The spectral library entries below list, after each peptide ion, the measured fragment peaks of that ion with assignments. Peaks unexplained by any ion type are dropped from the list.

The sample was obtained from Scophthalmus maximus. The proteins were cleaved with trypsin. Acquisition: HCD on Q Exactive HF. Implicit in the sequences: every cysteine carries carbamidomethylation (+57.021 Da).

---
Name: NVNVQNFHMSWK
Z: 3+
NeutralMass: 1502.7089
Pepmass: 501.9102
MZ: [110.0719, 120.0807, 129.1021, 130.0872, 147.1127, 159.0926, 186.1237, 197.0930, 200.1402, 214.1182, 228.1357, 420.2294, 530.2535, 530.7403, 539.2548, 551.2645, 588.7910, 835.4005, 949.4345, 1060.4868, 1077.4962]
ab: [113, 149, 192, 104, 220, 72, 999, 56, 73, 221, 72, 68, 89, 156, 101, 125, 83, 89, 172, 92, 135]
ion: ["imm(H)", "imm(F)", "y1-H2O", "y1-NH3", "y1", "imm(W)", "a2", "b2-NH3", "int. VQ-CO", "b2", "int. VQ", "y3", "y8-H2O++", "y8-NH3++", "y8++", "y4", "y9++", "y6", "y7", "y8-NH3", "y8"]
Assignment confidence: 99%